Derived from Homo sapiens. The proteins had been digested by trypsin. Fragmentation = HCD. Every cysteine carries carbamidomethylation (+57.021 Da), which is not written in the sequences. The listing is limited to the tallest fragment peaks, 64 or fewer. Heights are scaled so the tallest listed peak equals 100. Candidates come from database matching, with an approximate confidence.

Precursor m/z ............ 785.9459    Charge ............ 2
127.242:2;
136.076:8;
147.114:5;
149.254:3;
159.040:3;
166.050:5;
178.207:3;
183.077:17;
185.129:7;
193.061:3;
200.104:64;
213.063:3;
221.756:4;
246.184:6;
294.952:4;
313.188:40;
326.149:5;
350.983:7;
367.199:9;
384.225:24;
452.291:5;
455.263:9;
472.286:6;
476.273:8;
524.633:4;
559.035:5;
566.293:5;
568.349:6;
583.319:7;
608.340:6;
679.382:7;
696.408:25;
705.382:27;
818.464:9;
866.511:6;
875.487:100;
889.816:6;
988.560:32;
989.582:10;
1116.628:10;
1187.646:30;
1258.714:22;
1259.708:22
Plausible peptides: {"AQLAAQLGLTQTQ(deam)VK": "highly likely, 95%"}
Chemical formula: C68H119N19O23 | Error: +2.9 ppm | Matched intensity: 78% | Bond coverage: 11 of 14 | Protein's organism: Homo sapiens | Observed mass: 1569.877 Da | Residues whose order the peaks leave open: A1-Q2, T10-Q11, T12-Q13
Peaks accounted for:
* 147.11 = y1
* 183.08 = b2-NH3
* 185.13 = int(LA)
* 200.10 = b2
* 246.18 = y2
* 313.19 = b3
* 367.20 = b4-NH3
* 384.23 = b4
* 455.26 = b5
* 476.27 = y4
* 566.29 = b6-NH3
* 583.32 = b6
* 679.38 = b7-NH3
* 696.41 = b7
* 705.38 = y6
* 818.46 = y7
* 866.51 = b9
* 875.49 = y8
* 988.56 = y9
* 1116.63 = y10
* 1258.71 = y12
* 1259.71 = y12 iso1